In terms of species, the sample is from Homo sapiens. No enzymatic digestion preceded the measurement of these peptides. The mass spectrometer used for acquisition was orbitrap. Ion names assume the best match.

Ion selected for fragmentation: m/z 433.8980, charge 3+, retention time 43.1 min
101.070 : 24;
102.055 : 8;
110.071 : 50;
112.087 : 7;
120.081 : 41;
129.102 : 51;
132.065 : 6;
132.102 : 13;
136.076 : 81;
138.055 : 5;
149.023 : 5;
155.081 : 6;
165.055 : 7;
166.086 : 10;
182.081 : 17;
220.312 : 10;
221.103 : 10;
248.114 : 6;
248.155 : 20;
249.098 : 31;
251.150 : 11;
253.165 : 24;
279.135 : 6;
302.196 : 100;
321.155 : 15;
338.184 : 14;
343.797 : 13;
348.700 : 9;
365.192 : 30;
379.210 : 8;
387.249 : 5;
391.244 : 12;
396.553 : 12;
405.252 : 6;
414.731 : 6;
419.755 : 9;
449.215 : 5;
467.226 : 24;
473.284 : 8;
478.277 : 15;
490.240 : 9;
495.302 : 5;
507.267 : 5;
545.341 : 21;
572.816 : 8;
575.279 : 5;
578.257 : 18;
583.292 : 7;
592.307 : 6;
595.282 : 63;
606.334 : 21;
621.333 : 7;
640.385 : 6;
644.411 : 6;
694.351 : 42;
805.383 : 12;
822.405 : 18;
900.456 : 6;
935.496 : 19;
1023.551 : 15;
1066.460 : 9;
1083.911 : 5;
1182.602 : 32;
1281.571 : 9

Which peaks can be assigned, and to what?
101.07	immonium Q
102.06	immonium E
110.07	immonium H
112.09	immonium R-NH3
136.08	immonium Y
182.08	y1
251.15	int(HL)
321.16	y2-NH3
338.18	y2
365.19	b3
379.21	int(QHL)
449.22	y3-H2O
467.23	y3
478.28	b4
507.27	int(QHLQ)
578.26	y4-NH3
595.28	y4
606.33	b5
694.35	y5
805.38	y6-NH3
822.41	y6
935.50	y7
1182.60	y9-H2O

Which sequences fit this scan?
VQHLQVQERY
Est. probability: 99%

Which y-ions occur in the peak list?
y1, y2, y3, y4, y5, y6 and y7.

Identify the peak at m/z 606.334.
Ion b5 is the peak at m/z 606.334: the first 5 residues (VQHLQ), charge 1+.

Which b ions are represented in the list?
b3, b4 and b5.